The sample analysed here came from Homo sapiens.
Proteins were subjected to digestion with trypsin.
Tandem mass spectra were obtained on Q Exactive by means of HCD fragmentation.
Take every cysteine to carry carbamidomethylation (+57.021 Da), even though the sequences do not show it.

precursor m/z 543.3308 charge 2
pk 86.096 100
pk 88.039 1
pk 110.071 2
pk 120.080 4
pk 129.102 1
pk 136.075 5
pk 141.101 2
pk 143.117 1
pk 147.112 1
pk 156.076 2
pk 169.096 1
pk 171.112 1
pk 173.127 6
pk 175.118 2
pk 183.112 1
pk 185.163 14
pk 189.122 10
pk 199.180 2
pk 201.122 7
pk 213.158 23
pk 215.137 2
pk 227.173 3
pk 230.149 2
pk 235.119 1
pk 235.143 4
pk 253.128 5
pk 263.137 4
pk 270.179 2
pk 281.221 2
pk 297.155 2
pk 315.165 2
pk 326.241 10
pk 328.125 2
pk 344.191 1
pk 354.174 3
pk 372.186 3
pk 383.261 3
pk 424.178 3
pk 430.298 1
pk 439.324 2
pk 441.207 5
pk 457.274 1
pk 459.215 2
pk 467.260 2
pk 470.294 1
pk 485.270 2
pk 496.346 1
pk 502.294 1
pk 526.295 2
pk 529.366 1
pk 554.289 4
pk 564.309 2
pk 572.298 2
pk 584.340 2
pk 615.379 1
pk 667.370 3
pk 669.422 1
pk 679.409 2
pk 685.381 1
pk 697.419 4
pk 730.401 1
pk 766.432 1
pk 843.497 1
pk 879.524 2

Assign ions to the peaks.
189.122 -> y2, 213.158 -> b2, 326.241 -> b3, 439.324 -> b4, 496.346 -> b5, 697.419 -> b8, 171.112 -> y2-18, 485.270 -> y6-18, 572.298 -> y7-18, 679.409 -> b8-18, 879.524 -> b10-18, 185.163 -> a2, 669.422 -> a8, 173.127 -> internal LS-28, 183.112 -> internal LS-18, 199.180 -> internal LI-28, 201.122 -> internal LS, 227.173 -> internal LI, 315.165 -> internal LGSG, 86.096 -> immonium L/I

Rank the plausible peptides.
VLILGSGGLSIG (99%)

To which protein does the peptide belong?
Carbamoyl-phosphate synthase [ammonia], mitochondrial (CPS1, P31327), residues 425 to 436 (other genes whose proteins hold it: 1).

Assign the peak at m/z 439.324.
m/z 439.324 is b4: the first 4 residues (VLIL), charge 1+.

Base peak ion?
At m/z 86.096: immonium L/I, corresponding to the immonium ion of leucine or isoleucine.